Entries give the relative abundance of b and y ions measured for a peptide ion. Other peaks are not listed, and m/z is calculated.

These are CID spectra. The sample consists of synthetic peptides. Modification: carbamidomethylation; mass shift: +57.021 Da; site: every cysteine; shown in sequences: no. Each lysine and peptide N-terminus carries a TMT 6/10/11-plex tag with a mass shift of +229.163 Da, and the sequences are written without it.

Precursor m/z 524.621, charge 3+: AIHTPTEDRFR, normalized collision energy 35
(175.119, 18%) y1, (239.648, 100%) y3^2
(276.179, 30%) b3^2, (297.161, 44%) y4^2
(301.207, 25%) b1, (322.187, 19%) y2
(326.703, 42%) b4^2, (361.683, 5%) y5^2
(375.229, 5%) b5^2, (412.206, 8%) y6^2
(414.291, 55%) b2, (425.753, 6%) b6^2
(460.733, 94%) y7^2, (478.288, 24%) y3
(490.274, 19%) b7^2, (511.257, 37%) y8^2
(547.788, 8%) b8^2, (551.350, 45%) b3
(579.786, 10%) y9^2, (593.315, 18%) y4
(625.838, 36%) b9^2, (636.328, 17%) y10^2
(652.398, 49%) b4, (699.372, 62%) b10^2
(722.358, 7%) y5, (749.451, 4%) b5
(823.406, 4%) y6, (920.458, 15%) y7
(979.541, 12%) b7, (1021.506, 1%) y8
(1094.568, 25%) b8

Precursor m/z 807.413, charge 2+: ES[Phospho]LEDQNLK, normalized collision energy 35
(359.213, 20%) b1, (376.276, 32%) y1
(488.269, 2%) y6^2, (489.360, 10%) y2
(526.211, 8%) b2, (544.811, 2%) y7^2
(603.403, 15%) y3, (628.310, 2%) y8^2
(639.295, 4%) b3, (731.461, 100%) y4
(768.338, 70%) b4, (846.488, 31%) y5
(883.365, 48%) b5, (975.531, 29%) y6
(1011.423, 8%) b6, (1088.615, 45%) y7
(1125.466, 8%) b7, (1238.550, 17%) b8
(1255.613, 9%) y8

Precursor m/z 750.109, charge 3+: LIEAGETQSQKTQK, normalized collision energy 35
(343.254, 30%) b1, (376.276, 28%) y1
(456.338, 16%) b2, (481.824, 9%) y4^2
(504.334, 14%) y2, (545.853, 12%) y5^2
(585.381, 35%) b3, (589.369, 30%) y6^2
(605.382, 25%) y3, (653.398, 12%) y7^2
(656.418, 19%) b4, (703.922, 51%) y8^2
(713.440, 12%) b5, (768.443, 9%) y9^2
(796.954, 25%) y10^2, (822.472, 25%) b11^2
(832.473, 61%) y11^2, (842.482, 28%) b6
(896.994, 60%) y12^2, (937.025, 25%) b13^2
(943.530, 9%) b7, (953.536, 100%) y13^2
(962.640, 12%) y4, (1071.588, 9%) b8
(1090.698, 4%) y5, (1158.620, 2%) b9
(1177.730, 5%) y6, (1286.679, 5%) b10
(1305.789, 2%) y7, (1406.837, 2%) y8

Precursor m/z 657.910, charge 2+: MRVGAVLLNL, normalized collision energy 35
(246.145, 2%) y2, (359.229, 1%) y3
(372.723, 1%) b5^2, (422.257, 3%) b6^2
(477.808, 1%) y9^2, (478.799, 14%) b7^2
(517.312, 1%) b2, (535.341, 30%) b8^2
(592.363, 100%) b9^2, (744.439, 1%) b5
(843.507, 8%) b6, (954.609, 2%) y9
(956.591, 12%) b7, (1069.675, 12%) b8
(1183.718, 1%) b9

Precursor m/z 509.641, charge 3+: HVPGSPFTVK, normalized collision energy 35
(288.700, 4%) y3^2, (310.690, 2%) b4^2
(354.206, 18%) b5^2, (367.229, 6%) b1
(376.276, 88%) y1, (402.732, 17%) b6^2
(410.760, 88%) y5^2, (454.276, 6%) y6^2
(466.298, 53%) b2, (475.344, 63%) y2
(476.266, 57%) b7^2, (526.790, 32%) b8^2
(531.313, 26%) y8^2, (563.350, 3%) b3
(576.392, 100%) y3, (580.847, 3%) y9^2
(620.372, 6%) b4, (707.404, 92%) b5
(723.460, 18%) y4, (820.513, 10%) y5
(951.525, 5%) b7

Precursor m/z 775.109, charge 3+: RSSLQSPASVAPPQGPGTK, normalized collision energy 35
(376.276, 3%) y1, (457.269, 6%) y7^2
(477.323, 1%) y2, (505.795, 100%) y8^2
(528.804, 2%) b8^2, (534.345, 2%) y3
(541.314, 7%) y9^2, (572.320, 12%) b9^2
(621.854, 23%) b10^2, (631.398, 11%) y4
(657.372, 91%) b11^2, (688.419, 15%) y5
(705.899, 11%) b12^2, (718.409, 2%) y13^2
(754.425, 3%) b13^2, (801.478, 1%) b5
(816.478, 3%) y6, (818.454, 9%) b14^2
(846.965, 7%) b15^2, (888.510, 2%) b6
(913.530, 13%) y7, (974.526, 2%) b18^2
(1010.583, 32%) y8, (1081.620, 5%) y9
(1242.700, 4%) b10, (1313.737, 28%) b11

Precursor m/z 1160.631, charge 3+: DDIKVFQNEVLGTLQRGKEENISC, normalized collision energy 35
(345.197, 16%) b1, (460.224, 41%) b2
(465.787, 6%) b4^2, (515.321, 6%) b5^2
(573.308, 19%) b3, (588.855, 12%) b6^2
(652.884, 19%) b7^2, (661.340, 6%) y9^2
(709.906, 22%) b8^2, (725.370, 9%) y10^2
(774.427, 78%) b9^2, (781.912, 16%) y11^2
(823.961, 47%) b10^2, (832.435, 9%) y12^2
(860.946, 12%) y13^2, (880.503, 22%) b11^2
(909.014, 9%) b12^2, (917.488, 19%) y14^2
(930.566, 34%) b4, (959.538, 31%) b13^2
(967.022, 66%) y15^2, (1016.080, 6%) b14^2
(1029.635, 34%) b5, (1031.544, 6%) y16^2
(1080.109, 25%) b15^2, (1088.565, 41%) y17^2
(1108.551, 50%) y7, (1165.572, 16%) y8
(1176.703, 12%) b6, (1186.671, 6%) b17^2
(1226.129, 37%) y19^2, (1275.663, 50%) y20^2
(1304.761, 25%) b7, (1321.673, 19%) y9
(1365.299, 16%) b18^2, (1418.804, 12%) b8
(1449.732, 9%) y10, (1454.292, 47%) y21^2
(1494.342, 12%) b20^2, (1510.834, 50%) y22^2
(1547.847, 22%) b9, (1562.816, 6%) y11
(1568.347, 47%) y23^2, (1646.915, 9%) b10
(1663.864, 100%) y12, (1720.885, 19%) y13
(1760.000, 9%) b11, (1817.021, 3%) b12
(1833.969, 9%) y14, (1918.069, 3%) b13

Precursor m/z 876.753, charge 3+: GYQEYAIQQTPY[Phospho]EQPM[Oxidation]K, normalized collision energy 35
(310.686, 3%) y3^2, (374.715, 1%) y4^2
(376.276, 8%) y1, (523.311, 2%) y2
(578.314, 2%) b3, (609.277, 84%) y7^2
(620.364, 36%) y3, (659.801, 24%) y8^2
(707.356, 15%) b4, (723.831, 5%) y9^2
(748.422, 7%) y4, (787.860, 10%) y10^2
(844.402, 100%) y11^2, (870.419, 1%) b5
(941.457, 12%) b6, (961.452, 1%) y13^2
(1025.973, 2%) y14^2, (1054.541, 27%) b7
(1120.495, 3%) y6, (1182.599, 18%) b8
(1217.547, 40%) y7, (1310.658, 15%) b9
(1318.595, 4%) y8, (1411.706, 42%) b10

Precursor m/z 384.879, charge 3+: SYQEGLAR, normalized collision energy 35
(175.119, 8%) y1, (246.156, 15%) y2
(273.156, 2%) y5^2, (317.202, 2%) b1
(337.185, 76%) y6^2, (359.240, 12%) y3
(416.262, 63%) y4, (418.717, 2%) y7^2
(480.266, 100%) b2, (545.304, 44%) y5
(608.324, 3%) b3, (673.363, 7%) y6

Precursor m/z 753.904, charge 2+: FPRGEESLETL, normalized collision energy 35
(233.150, 3%) y2, (377.239, 9%) b1
(408.732, 6%) b5^2, (473.253, 14%) b6^2
(516.769, 7%) b7^2, (517.262, 2%) y9^2
(573.311, 15%) b8^2, (630.393, 4%) b3
(637.833, 100%) b9^2, (688.356, 46%) b10^2
(816.457, 3%) b5, (945.499, 3%) b6
(1032.531, 3%) b7, (1033.516, 1%) y9
(1130.569, 20%) y10, (1145.615, 7%) b8
(1274.658, 11%) b9

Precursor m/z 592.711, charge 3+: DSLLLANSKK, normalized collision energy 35
(345.197, 35%) b1, (367.270, 8%) y2^2
(376.276, 35%) y1, (410.786, 23%) y3^2
(432.229, 19%) b2, (467.808, 35%) y4^2
(503.326, 31%) y5^2, (545.313, 35%) b3
(559.869, 31%) y6^2, (616.411, 27%) y7^2
(658.397, 54%) b4, (672.953, 27%) y8^2
(700.929, 35%) b9^2, (716.469, 100%) y9^2
(733.534, 12%) y2, (771.481, 35%) b5
(820.566, 12%) y3, (842.518, 19%) b6
(934.609, 15%) y4, (956.561, 8%) b7
(1005.646, 15%) y5, (1118.730, 4%) y6